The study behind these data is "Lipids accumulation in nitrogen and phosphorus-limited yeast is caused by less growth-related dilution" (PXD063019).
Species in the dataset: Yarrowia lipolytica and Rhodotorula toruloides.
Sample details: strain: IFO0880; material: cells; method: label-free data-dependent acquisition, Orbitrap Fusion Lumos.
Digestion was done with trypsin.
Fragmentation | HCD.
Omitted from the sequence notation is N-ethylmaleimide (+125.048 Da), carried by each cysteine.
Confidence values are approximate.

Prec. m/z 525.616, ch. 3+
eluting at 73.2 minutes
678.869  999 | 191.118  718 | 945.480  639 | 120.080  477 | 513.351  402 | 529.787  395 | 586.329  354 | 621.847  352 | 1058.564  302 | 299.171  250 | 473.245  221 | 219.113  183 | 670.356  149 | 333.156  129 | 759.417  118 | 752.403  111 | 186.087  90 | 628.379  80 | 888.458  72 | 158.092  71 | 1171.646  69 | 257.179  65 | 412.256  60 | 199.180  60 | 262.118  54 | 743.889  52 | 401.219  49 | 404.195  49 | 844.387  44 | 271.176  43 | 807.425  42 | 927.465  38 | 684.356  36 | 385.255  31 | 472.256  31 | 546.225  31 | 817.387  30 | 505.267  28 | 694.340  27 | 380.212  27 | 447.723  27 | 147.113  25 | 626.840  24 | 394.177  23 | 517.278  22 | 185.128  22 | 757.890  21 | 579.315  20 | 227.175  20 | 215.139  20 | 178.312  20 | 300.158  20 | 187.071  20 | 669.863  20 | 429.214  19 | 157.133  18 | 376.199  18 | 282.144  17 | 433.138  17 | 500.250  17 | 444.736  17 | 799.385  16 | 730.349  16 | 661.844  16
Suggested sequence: AFNALIGEMDPLRK 0.99
Mods: none | Intensity explained: 92% | Measured neutral mass: 1573.826 Da | Stretches of unproven order: P11-R13
Interpreted peaks:
- 147.11: y1
- 513.35: y4
- 257.18: y4^2
- 628.38: y5
- 759.42: y6
- 380.21: y6^2
- 888.46: y7
- 444.74: y7^2
- 945.48: y8
- 473.25: y8^2
- 1058.56: y9
- 529.79: y9^2
- 1171.65: y10
- 586.33: y10^2
- 621.85: y11^2
- 678.87: y12^2
- 752.40: y13^2
- 219.11: b2
- 333.16: b3
- 404.20: b4
- 517.28: b5
- 927.47: y8-H2O
- 669.86: y12-H2O^2
- 743.89: y13-NH3^2
- 500.25: b5-NH3
- 670.36: b7-NH3
- 191.12: a2
- 376.20: a4
- 157.13: AL-CO internal
- 158.09: NA-CO internal
- 185.13: AL internal
- 186.09: NA internal
- 187.07: GE internal
- 199.18: LI-CO internal
- 227.18: LI internal
- 262.12: FN internal
- 282.14: IGE-H2O internal
- 299.17: NAL internal
- 300.16: IGE internal
- 412.26: NALI internal
- 433.14: GEMD internal
- 120.08: Imm-F